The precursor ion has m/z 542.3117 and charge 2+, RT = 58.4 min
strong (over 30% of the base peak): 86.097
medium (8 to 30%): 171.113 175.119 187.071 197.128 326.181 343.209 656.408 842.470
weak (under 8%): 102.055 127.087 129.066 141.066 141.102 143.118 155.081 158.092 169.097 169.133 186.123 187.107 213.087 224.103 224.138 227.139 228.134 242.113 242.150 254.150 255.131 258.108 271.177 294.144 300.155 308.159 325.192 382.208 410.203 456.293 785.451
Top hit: AGLGEISLPAR
Reliability: 0.99
Alternatives: n/a
Calculated mass: 1082.6084 Da
Explained intensity: 78%
Cleavages seen: 7 of 10
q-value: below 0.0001
Protein's organism: Priestia megaterium
Observed mass: 1082.609 Da
Annotated peaks: 86.10 [L/I immonium], 102.06 [E immonium], 129.07 [b2], 141.10 [int(PA-28)], 143.12 [int(GL-28)], 158.09 [y1-17], 169.10 [int(PA)], 171.11 [int(GL)], 175.12 [y1], 187.07 [int(GE)], 224.14 [b3-18], 228.13 [int(GLG)], 242.15 [b3], 300.16 [int(LGE)], 326.18 [y3-17], 343.21 [y3], 410.20 [b5-18], 456.29 [y4], 656.41 [y6], 785.45 [y7], 842.47 [y8]

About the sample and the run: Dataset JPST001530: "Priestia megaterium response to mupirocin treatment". The analysed material came from Priestia megaterium NBRC 15308 = ATCC 14581. Conditions of this sample: strain: NBRC 15308 (ATCC 14581). Proteins were subjected to digestion with trypsin. Measurements were performed with Q Exactive as the instrument.